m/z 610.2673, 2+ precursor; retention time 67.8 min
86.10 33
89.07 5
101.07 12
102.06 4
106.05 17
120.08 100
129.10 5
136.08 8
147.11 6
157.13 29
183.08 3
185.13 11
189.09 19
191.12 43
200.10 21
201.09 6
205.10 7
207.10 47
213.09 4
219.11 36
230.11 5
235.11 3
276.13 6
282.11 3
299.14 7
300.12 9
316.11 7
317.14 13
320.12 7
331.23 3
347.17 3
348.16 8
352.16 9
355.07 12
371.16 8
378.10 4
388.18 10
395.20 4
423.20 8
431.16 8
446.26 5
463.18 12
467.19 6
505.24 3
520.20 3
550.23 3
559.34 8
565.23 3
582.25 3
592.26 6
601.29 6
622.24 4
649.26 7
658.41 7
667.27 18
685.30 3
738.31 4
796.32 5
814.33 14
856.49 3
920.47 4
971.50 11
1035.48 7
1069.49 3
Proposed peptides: {"FAEDFGFAQTS": "firm"}
Modifications: none | Elemental formula: C56H74N12O19 | Calculated monoisotopic mass: 1218.5193 Da | Precursor error: +0.6 ppm | Bonds covered: 7 of 10 | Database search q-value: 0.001 | Protein match: VOC domain-containing protein (SMACR_03010, A0A8S8ZFN0) | Observed mass: 1218.520 Da | Termini: one end was not made by the enzyme
Ion assignments:
120.08 → imm F
207.10 → y2
191.12 → a2
219.11 → b2
200.10 → internal AQ
189.09 → y2-H2O
667.27 → b6
106.05 → y1
814.33 → b7
317.14 → y3-H2O
463.18 → b4
101.07 → imm Q
388.18 → y4-H2O
352.16 → internal FGF
423.20 → internal FGFA
348.16 → b3
649.26 → b6-H2O
205.10 → internal FG
316.11 → internal AED
320.12 → internal DFG
467.19 → internal DFGF
201.09 → internal AE
592.26 → y6-H2O
276.13 → internal GFA
230.11 → internal QT
796.32 → b7-H2O
102.06 → imm E
183.08 → internal AE-H2O
347.17 → internal FAQ

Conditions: Sample organism: Sordaria macrospora. Peptides were produced with trypsin as the protease.